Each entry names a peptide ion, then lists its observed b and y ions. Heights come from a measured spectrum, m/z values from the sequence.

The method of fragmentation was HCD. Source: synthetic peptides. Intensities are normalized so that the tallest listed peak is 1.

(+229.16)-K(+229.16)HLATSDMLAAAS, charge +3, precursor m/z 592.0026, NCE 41
106.0499; 0.040 (y1)
177.0870; 0.050 (y2)
294.2177; 0.010 (b1++)
362.7471; 0.080 (b2++)
419.2892; 0.100 (b3++)
454.8077; 0.090 (b4++)
505.3316; 0.050 (b5++)
548.8476; 0.030 (b6++)
587.4281; 0.020 (b1)
606.3611; 1.000 (b7++)
671.8813; 0.170 (b8++)
728.4233; 0.020 (b9++)

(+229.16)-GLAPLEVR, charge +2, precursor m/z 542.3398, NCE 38
175.1190; 0.430 (y1)
274.1874; 1.000 (y2)
287.1917; 0.110 (b1)
400.2757; 0.210 (b2)
471.3128; 0.650 (b3)
568.3656; 0.050 (b4)
613.3668; 0.110 (y5)
681.4497; 0.270 (b5)
684.4039; 0.100 (y6)
797.4880; 0.050 (y7)
810.4922; 0.580 (b6)
909.5607; 0.100 (b7)

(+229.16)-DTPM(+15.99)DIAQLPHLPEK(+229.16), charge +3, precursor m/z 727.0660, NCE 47
301.6892; 0.030 (y3++)
345.1971; 0.350 (b1)
376.2757; 0.620 (y1)
446.2448; 0.610 (b2)
505.3183; 0.150 (y2)
543.2976; 0.010 (b3)
602.3711; 1.000 (y3)
690.3330; 0.060 (b4)
715.4551; 0.140 (y4)
805.3599; 0.300 (b5)
852.5141; 0.020 (y5)
918.4440; 0.040 (b6)
949.5668; 0.020 (y6)
989.4811; 0.030 (b7)
1117.5397; 0.020 (b8)

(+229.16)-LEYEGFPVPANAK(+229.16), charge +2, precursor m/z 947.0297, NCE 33
343.2543; 0.200 (b1)
376.2757; 0.220 (y1)
447.3128; 0.140 (y2)
472.2969; 0.320 (b2)
561.3558; 0.130 (y3)
632.3929; 0.030 (y4)
635.3602; 0.140 (b3)
729.4457; 1.000 (y5)
764.4028; 0.290 (b4)
821.4243; 0.310 (b5)
828.5141; 0.050 (y6)
925.5668; 0.540 (y7)
968.4927; 0.500 (b6)
1065.5454; 0.070 (b7)
1072.6353; 0.060 (y8)
1129.6567; 0.140 (y9)
1164.6139; 0.270 (b8)
1258.6993; 0.040 (y10)
1332.7037; 0.020 (b10)
1421.7626; 0.040 (y11)
1446.7467; 0.020 (b11)
1550.8052; 0.020 (y12)